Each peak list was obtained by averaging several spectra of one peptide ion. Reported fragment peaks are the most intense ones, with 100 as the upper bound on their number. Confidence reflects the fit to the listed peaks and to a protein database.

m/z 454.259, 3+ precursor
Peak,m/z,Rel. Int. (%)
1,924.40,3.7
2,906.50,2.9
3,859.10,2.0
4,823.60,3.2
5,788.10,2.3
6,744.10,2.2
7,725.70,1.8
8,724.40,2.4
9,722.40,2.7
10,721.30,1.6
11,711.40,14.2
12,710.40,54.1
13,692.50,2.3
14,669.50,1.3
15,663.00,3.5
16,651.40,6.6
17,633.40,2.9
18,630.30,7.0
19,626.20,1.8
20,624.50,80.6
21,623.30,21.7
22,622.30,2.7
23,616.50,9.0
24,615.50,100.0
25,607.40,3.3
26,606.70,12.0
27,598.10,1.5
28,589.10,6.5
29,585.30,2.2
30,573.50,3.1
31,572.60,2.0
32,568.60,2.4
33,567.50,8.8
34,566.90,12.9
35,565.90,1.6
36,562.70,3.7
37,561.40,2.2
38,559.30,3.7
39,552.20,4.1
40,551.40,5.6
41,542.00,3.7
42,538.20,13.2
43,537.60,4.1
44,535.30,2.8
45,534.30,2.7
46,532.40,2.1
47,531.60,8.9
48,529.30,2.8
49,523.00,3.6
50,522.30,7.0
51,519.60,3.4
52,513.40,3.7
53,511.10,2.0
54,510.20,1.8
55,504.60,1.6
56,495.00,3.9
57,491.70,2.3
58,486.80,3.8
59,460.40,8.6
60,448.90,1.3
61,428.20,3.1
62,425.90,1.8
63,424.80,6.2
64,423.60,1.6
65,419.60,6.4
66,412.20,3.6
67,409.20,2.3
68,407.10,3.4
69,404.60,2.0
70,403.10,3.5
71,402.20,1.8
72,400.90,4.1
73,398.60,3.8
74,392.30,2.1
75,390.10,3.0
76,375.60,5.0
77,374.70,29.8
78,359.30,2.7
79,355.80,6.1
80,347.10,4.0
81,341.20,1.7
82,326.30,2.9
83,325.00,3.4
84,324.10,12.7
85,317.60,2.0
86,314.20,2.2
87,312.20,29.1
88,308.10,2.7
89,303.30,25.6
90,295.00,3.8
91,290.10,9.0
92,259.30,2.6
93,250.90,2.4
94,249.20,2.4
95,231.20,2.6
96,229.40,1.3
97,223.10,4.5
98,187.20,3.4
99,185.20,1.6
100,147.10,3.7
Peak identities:
m/z 147.10: y1 +K
m/z 460.40: y4 +SLI
m/z 623.30: y5 +Y
m/z 312.20: y5^2+
m/z 710.40: y6 +S
m/z 823.60: y7 +L
m/z 531.60: y9^2+ +HT
m/z 624.50: y10^2+ +W
m/z 538.20: b4
m/z 651.40: b5 +L
m/z 303.30: y5-H2O^2+
m/z 615.50: y10-H2O^2+
m/z 409.20: a3
m/z 711.40: y6 iso1
Best hit: IWHTLSYSLIK (confidence 99%)
Chemical formula: C66H101N15O16 | Monoisotopic mass: 1359.7551 Da | Intensity explained: 53% | Backbone bonds with an ion: 7 of 10 | Protein: Probable coatomer subunit beta' (sec27, O42937) | Residues the ladder does not order: H3-T4, S8-I10

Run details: Sample: Schizosaccharomyces pombe. These are CID spectra. Fragment m/z values are accurate only to about 0.5.